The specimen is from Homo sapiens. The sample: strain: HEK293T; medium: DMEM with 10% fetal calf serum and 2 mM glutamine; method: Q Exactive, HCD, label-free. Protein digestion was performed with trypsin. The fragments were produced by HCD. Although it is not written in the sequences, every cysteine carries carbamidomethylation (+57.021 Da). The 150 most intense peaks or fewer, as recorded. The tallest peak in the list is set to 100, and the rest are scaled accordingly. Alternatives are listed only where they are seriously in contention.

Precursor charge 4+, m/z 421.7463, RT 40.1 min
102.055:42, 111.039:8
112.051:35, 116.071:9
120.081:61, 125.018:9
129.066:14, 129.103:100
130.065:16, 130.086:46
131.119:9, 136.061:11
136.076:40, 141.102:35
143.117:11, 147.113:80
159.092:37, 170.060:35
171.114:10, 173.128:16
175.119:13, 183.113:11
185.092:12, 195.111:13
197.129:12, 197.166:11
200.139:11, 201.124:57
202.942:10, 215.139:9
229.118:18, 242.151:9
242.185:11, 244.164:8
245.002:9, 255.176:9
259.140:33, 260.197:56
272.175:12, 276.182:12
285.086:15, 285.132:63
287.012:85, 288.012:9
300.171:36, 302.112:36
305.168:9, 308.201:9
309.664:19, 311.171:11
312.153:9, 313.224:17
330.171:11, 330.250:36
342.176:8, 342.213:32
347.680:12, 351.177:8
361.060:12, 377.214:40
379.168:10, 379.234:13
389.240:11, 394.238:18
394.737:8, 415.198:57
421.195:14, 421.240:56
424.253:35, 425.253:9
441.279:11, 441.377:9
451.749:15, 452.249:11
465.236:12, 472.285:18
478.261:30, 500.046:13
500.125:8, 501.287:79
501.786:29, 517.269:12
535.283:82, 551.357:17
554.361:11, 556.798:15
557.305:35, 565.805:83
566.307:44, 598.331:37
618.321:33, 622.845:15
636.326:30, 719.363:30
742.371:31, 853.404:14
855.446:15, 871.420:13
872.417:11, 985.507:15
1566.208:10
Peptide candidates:
1. KALQLEVDRLEELK: 0.99
Precursor mass error: -0.4 ppm
Matched intensity: 32%
Protein: Protein regulator of cytokinesis 1 (PRC1, O43663)
Protein's organism: Homo sapiens
Measured neutral mass: 1682.956 Da
Order taken from the database: K1-A2, R9-E11
Identified fragments:
ion	m/z
y1-H2O	129.103
y9(2+)	565.805
y1	147.113
y8(2+)	501.287
y2	260.197
y1-NH3	130.086
y9(2+) 13C	566.307
Imm-E	102.055
b4-NH3	424.253
b6(2+)	342.213
y8(2+) 13C	501.786
y6(2+)	394.238
b3	313.224
y9-H2O(2+)	556.798
y7(2+)	451.749
b5	554.361
b2-NH3	183.113
y3	389.240
b4	441.279
y7(2+) 13C	452.249
b2	200.139
y2-H2O	242.185
b4-NH3 13C	425.253
y6(2+) 13C	394.737